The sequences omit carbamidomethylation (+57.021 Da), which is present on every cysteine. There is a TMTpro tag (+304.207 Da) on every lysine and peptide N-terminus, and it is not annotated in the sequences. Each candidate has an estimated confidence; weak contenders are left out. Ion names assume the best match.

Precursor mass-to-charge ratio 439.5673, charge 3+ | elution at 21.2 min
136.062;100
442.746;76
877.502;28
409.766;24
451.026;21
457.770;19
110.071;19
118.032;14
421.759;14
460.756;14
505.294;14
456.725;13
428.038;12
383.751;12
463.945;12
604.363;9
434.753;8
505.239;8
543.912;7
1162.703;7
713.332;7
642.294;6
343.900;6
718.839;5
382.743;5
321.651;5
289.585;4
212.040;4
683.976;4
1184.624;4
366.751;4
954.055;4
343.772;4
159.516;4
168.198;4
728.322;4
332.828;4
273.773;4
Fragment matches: 505.239: y4, 642.294: y5, 321.651: y5++, 713.332: y6, 505.294: b2, 604.363: b3, 110.071: H immonium
Best candidate: EAVAHESNR
Estimated confidence: 90%
PTMs: only the fixed ones
Calculated mass: 1315.6805 Da
Intensity explained: 13%
Observed mass: 1315.680 Da

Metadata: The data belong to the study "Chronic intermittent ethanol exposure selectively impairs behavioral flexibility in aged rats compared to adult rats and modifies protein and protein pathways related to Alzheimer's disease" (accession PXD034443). The sample was sourced from Rattus norvegicus. Digestion enzyme: trypsin. Acquired on Q Exactive HF.